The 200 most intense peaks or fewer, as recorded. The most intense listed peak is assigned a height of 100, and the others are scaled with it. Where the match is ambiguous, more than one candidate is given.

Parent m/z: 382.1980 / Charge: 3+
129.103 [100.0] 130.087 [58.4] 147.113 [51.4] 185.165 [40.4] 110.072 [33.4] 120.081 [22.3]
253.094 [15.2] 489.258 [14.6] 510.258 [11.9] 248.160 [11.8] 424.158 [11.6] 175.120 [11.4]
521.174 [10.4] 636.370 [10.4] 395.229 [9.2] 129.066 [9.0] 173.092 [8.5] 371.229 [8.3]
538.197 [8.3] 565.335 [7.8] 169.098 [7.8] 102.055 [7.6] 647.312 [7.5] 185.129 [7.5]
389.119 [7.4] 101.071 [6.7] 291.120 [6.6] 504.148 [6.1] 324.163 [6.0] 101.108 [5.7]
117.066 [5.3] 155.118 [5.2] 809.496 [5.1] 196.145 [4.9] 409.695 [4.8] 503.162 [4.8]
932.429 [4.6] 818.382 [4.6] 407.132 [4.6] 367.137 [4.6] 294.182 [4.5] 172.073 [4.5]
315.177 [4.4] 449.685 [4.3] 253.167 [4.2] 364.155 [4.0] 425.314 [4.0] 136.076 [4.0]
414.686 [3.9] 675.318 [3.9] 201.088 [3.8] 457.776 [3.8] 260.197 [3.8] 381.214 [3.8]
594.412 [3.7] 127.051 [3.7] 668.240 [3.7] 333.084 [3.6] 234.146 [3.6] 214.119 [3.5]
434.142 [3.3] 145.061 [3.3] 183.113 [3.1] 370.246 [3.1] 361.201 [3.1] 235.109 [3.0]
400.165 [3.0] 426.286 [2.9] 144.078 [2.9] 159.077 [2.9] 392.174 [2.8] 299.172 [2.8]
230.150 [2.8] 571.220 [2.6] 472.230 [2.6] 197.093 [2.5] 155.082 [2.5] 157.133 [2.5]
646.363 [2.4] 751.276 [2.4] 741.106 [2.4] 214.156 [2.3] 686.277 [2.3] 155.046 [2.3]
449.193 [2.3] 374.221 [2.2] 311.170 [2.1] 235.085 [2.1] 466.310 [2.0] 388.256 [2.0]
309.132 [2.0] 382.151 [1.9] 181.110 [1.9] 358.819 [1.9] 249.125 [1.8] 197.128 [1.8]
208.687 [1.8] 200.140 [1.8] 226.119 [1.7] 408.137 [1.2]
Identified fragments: 147.113 y1, 248.160 y2, 395.229 y3, 510.258 y4, 647.312 y5, 324.163 y5²⁺, 818.382 y7, 409.695 y7²⁺, 932.429 y8, 129.103 y1-H2O, 130.087 y1-NH3, 230.150 y2-H2O, 185.165 a2, 309.132 int. GNH, 367.137 int. NHD, 400.165 int. HDF, 424.158 int. GNHD, 101.108 imm(K), 110.072 imm(H), 120.081 imm(F)
Best match: IVNGNHDFTK [secure, 99%]
Formula: C50H77N15O16; Monoisotopic mass: 1143.5673 Da; Mass error: +4.3 ppm; Matched intensity: 53%; Bonds covered: 7 of 9; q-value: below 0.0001; Neutral mass: 1143.572 Da; Order not shown by the fragments: I1-V2, G4-N5

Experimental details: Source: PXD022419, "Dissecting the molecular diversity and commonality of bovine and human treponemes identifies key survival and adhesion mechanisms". Conditions of this sample: material: cell pellet. Enzyme used for proteolysis: trypsin. The spectra were recorded on Q Exactive.